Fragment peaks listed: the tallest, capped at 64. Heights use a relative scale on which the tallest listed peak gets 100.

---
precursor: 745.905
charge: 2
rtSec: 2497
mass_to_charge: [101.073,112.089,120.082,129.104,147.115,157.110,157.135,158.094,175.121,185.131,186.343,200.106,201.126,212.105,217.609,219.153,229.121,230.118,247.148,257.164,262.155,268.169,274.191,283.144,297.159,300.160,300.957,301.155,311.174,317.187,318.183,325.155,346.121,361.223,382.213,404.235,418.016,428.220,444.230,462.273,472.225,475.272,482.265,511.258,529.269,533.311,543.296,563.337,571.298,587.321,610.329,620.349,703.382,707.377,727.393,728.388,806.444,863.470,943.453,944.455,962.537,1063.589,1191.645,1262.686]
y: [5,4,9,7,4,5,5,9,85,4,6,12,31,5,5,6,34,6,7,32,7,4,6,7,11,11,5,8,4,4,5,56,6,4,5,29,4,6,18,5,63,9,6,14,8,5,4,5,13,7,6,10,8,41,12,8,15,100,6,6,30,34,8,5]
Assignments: y_1 +R = 175.121, y_2 +S = 262.155, y_3 +V = 361.223, y_4 +T = 462.273, y_5 +A = 533.311, y_6 +S = 620.349, y_7 +S = 707.377, y_8 +V = 806.444, y_9 +G = 863.470, y_10 +V = 962.537, y_11 +T = 1063.589, y_12 +Q = 1191.645, y_13 +A = 1262.686, b_2 +DI = 229.121, b_3 +A = 300.160, b_4 +Q = 428.220, b_5 +T = 529.269, y_1-H2O = 157.110, y_1-NH3 = 158.094, y_12-H2O 2+ = 587.321, b_5-H2O = 511.258, b_6-H2O = 610.329, a_2 = 201.126, int IA-CO = 157.135, int IA = 185.131, int AQ = 200.106, int QT-H2O = 212.105, int QT = 230.118, int AQT-H2O = 283.144, int AQT = 301.155, Q immonium = 101.073, R-NH3 immonium = 112.089
Best hit: DIAQTVGVSSATVSR, probability 99%
Mods: none; Intensity explained: 59%; Cleavages seen: 13 of 14; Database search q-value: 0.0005; Measured neutral mass: 1489.795 Da

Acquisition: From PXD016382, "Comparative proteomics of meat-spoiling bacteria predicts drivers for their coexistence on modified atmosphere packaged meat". The digesting enzyme was trypsin. MS/MS on Q Exactive HF-X, fragmentation by HCD.